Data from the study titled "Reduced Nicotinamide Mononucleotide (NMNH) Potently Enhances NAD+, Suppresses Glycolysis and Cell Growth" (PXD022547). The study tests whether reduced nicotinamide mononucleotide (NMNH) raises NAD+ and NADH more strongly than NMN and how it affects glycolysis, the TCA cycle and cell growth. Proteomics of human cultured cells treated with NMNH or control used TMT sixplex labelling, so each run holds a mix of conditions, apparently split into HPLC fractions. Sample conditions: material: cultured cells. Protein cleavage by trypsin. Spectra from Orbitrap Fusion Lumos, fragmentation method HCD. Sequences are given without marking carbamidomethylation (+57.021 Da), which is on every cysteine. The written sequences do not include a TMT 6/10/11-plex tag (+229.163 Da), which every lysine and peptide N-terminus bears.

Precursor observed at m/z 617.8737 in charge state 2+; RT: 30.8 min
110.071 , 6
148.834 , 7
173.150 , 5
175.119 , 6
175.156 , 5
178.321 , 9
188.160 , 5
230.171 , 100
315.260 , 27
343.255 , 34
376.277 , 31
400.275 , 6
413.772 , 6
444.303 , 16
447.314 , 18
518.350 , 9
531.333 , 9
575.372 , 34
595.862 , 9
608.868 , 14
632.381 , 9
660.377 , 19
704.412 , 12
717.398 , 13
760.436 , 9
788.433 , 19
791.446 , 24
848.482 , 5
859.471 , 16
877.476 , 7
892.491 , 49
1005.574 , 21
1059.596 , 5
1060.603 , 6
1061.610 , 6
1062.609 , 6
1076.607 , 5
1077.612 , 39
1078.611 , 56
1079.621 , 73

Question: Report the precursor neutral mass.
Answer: The m/z less the proton mass (1.00728), all multiplied by 2, is 1233.733 Da.

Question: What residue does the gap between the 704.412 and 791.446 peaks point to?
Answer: A residue mass of 87.032, that of serine (S), matches the observed gap of 87.034.

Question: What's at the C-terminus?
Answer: Lysine [K].

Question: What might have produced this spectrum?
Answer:
1. LTSEGAAK (99%)

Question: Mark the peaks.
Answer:
intact tag: 230.171
y7+: 892.491
y4+: 575.372
b1+: 343.255
y1+: 376.277
a1+: 315.260
y6+: 791.446
b4+: 660.377
b6+: 788.433
y2+: 447.314
b2+: 444.303
b7+: 859.471
precursor-H2O++: 608.868
b5+: 717.398
y5+: 704.412
a4+: 632.381
a6+: 760.436
y3+: 518.350
b3+: 531.333